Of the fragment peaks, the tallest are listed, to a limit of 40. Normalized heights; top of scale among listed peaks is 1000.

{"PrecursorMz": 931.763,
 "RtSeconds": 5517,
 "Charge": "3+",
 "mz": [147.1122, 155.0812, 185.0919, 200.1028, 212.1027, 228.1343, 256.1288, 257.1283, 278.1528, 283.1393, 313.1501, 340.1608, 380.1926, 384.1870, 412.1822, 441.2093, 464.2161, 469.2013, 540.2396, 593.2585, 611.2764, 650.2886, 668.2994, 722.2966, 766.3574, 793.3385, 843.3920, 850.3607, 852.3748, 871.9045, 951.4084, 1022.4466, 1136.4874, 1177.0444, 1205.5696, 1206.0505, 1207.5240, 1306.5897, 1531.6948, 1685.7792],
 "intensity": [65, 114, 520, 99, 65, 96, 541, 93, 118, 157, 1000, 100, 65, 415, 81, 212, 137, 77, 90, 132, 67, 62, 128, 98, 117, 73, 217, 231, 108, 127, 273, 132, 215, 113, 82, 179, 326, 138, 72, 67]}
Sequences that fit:
1. (+42.01)-AAAGAGPGQEAGAGPGPGAVANATGAEEGEMK: 99%
Mods: acetylation on the N-terminus
Monoisotopic mass: 2792.2672 Da
Cleavages seen: 20 of 31
Species: Homo sapiens
Neutral mass: 2792.267 Da
Annotation:
* 147.1122 = y1
* 278.1528 = y2
* 464.2161 = y4
* 593.2585 = y5
* 722.2966 = y6
* 793.3385 = y7
* 850.3607 = y8
* 951.4084 = y9
* 1022.4466 = y10
* 1136.4874 = y11
* 1207.5240 = y12
* 1306.5897 = y13
* 1531.6948 = y16
* 766.3574 = y16²⁺
* 1685.7792 = y18
* 843.3920 = y18²⁺
* 871.9045 = y19²⁺
* 1177.0444 = y26²⁺
* 185.0919 = b2
* 256.1288 = b3
* 313.1501 = b4
* 384.1870 = b5
* 441.2093 = b6
* 228.1343 = a3
* 155.0812 = internal GP
* 200.1028 = internal AAG
* 212.1027 = internal GPG
* 283.1393 = internal PGQ
* 340.1608 = internal GPGQ
* 380.1926 = internal PGPGA
* 412.1822 = internal PGQE
* 540.2396 = internal PGQEAG

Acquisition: Species sampled: Homo sapiens. Recorded for this sample: method: Q Exactive, LC-MS/MS. enzyme=trypsin. Which fragmentation method? HCD.